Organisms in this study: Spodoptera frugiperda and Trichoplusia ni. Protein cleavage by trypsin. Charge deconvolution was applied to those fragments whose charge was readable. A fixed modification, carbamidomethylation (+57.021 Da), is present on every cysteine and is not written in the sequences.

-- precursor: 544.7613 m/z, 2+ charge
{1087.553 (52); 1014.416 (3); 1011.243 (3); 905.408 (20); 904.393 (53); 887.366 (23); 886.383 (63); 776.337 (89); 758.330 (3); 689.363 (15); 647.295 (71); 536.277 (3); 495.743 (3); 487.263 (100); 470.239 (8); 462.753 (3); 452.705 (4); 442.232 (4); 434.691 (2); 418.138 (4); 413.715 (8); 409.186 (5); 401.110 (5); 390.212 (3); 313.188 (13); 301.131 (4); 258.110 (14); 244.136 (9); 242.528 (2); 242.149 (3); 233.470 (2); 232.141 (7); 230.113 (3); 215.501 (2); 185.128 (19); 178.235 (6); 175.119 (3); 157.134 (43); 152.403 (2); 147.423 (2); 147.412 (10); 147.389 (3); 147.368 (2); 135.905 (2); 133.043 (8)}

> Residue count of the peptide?
A total of 10 residues.

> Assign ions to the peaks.
175.119 → y1+
232.141 → y2+
390.212 → y4+
487.263 → y5+
244.136 → y5++
647.295 → y6+
776.337 → y7+
904.393 → y8+
452.705 → y8++
185.128 → b2+
313.188 → b3+
442.232 → b4+
470.239 → y5-NH3+
758.330 → y7-H2O+
886.383 → y8-H2O+
887.366 → y8-NH3+
157.134 → a2+
230.113 → internal QE-CO
242.149 → internal LQ
258.110 → internal QE
418.138 → internal QEC
133.043 → immonium C(cam)

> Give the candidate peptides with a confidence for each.
ALQECPSAGR - firm, 99%

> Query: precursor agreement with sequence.
From the calculated m/z, 544.7613, an error of 0.0 ppm follows.

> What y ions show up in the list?
y1, y2, y4, y5, y6, y7 and y8.

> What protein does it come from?
Pre-mRNA-processing factor 6 (LOC113505501, A0A7E5WUT8, Trichoplusia ni), residues 791 to 800.